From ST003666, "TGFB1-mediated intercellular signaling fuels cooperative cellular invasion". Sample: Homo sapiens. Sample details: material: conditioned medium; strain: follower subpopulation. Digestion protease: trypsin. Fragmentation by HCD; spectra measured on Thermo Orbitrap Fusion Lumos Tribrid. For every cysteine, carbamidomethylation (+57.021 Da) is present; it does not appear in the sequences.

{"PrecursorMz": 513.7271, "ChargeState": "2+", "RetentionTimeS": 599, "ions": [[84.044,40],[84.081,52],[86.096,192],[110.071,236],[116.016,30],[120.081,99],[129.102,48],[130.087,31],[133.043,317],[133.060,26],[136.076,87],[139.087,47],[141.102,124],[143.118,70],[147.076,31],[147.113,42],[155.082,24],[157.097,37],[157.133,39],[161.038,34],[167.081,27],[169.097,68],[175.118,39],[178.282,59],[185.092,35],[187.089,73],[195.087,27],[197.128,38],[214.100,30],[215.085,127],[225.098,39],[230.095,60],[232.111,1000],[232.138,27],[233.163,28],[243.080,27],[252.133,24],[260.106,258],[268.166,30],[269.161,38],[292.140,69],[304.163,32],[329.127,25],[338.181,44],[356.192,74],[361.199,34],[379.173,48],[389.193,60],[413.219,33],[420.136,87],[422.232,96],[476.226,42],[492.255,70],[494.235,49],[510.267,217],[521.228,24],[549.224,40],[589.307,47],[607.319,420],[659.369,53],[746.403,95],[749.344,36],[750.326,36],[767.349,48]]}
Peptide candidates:
1) CVCPPGHSL (confidence 0.99)
PTMs: only the fixed ones; Calculated monoisotopic mass: 1025.4423 Da; Mass error: -2.6 ppm; Explained intensity: 63%; Bonds covered: 4 of 8; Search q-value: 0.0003; Species: Homo sapiens; Measured neutral mass: 1025.440 Da; Cleavage: one end was not made by the enzyme
Peak identities: 86.096 = L/I immonium | 110.071 = H immonium | 133.043 = a1 | 155.082 = PG internal | 195.087 = GH internal | 225.098 = HS internal | 232.111 = a2 | 252.133 = PPG internal | 260.106 = b2 | 292.140 = PGH internal | 304.163 = y6^2 | 338.181 = y3-18 | 356.192 = y3 | 379.173 = PGHS internal | 389.193 = PPGH internal | 420.136 = b3 | 476.226 = PPGHS internal | 492.255 = y5-18 | 510.267 = y5 | 589.307 = y6-18 | 607.319 = y6 | 749.344 = y7-18 | 767.349 = y7